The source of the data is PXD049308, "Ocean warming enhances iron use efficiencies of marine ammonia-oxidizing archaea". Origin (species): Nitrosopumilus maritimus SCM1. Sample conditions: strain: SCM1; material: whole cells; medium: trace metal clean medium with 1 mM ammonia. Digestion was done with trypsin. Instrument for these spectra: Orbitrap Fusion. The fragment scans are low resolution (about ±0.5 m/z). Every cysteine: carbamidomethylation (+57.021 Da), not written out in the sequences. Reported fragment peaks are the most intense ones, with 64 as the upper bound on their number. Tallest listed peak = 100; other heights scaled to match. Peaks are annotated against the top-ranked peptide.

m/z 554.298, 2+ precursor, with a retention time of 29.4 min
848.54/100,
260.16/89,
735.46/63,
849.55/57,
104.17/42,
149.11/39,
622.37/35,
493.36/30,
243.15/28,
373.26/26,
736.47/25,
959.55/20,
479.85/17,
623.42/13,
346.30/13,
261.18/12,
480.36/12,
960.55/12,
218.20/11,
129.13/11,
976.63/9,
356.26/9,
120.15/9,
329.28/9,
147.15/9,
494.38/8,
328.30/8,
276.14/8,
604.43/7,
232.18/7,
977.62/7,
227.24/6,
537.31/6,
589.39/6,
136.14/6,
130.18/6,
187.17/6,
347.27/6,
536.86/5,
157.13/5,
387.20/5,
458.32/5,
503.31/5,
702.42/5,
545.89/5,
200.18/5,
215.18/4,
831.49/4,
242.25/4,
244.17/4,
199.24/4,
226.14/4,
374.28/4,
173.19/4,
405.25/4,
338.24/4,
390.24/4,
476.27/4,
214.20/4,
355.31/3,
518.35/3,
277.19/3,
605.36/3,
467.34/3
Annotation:
- y1, 147.15
- y2, 218.20
- y3, 346.30
- y4, 493.36
- y5, 622.37
- y6, 735.46
- y7, 848.54
- y8, 976.63
- b2, 260.16
- b3, 373.26
- y1-H2O, 129.13
- y2-H2O, 200.18
- y3-H2O, 328.30
- y3-NH3, 329.28
- y4-NH3, 476.27
- y5-H2O, 604.43
- y7-NH3, 831.49
- y8-NH3, 959.55
- y8-H2O++, 479.85
- b2-H2O, 242.25
- b2-NH3, 243.15
- b3-H2O, 355.31
- b3-NH3, 356.26
- a2, 232.18
- a4, 458.32
- imm(F), 120.15
- b3 isotope, 374.28
- y4 isotope, 494.38
- y5 isotope, 623.42
- y6 isotope, 736.47
- y7 isotope, 849.55
- y8-NH3 isotope, 960.55
- y8 isotope, 977.62
ID: MQLLEFQAK
Posterior probability: 99%
Mods: none | Intensity explained: 74% | From protein: Succinate--CoA ligase (ADP-forming) (Nmar_1123, A9A4P1) | Organism: Nitrosopumilus maritimus | Neutral mass: 1106.581 Da